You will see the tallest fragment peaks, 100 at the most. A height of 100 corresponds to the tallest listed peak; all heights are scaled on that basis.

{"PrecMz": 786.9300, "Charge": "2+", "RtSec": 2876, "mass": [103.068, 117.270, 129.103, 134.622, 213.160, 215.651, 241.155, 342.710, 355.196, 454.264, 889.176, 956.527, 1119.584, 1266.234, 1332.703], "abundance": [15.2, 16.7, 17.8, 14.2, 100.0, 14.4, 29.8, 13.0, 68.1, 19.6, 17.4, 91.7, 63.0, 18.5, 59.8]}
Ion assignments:
mz,ion
129.10,y1-H2O
213.16,a2
241.16,b2
355.20,b3
454.26,b4
956.53,y8
1119.58,y9
1332.70,y11
Sequence: [Delta:H(2)C(2)]-TINVYPNFRPTPK
Certainty: 25%
Observed mass: 1571.845 Da

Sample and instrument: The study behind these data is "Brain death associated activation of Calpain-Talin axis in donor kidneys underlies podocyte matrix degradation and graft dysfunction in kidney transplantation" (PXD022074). The sample was sourced from Homo sapiens. Experimental condition: run type: fraction series; material: kidney cortex biopsy, pooled; fraction: gel slice 23. Proteolysis was carried out with trypsin. Data acquired on Q Exactive HF.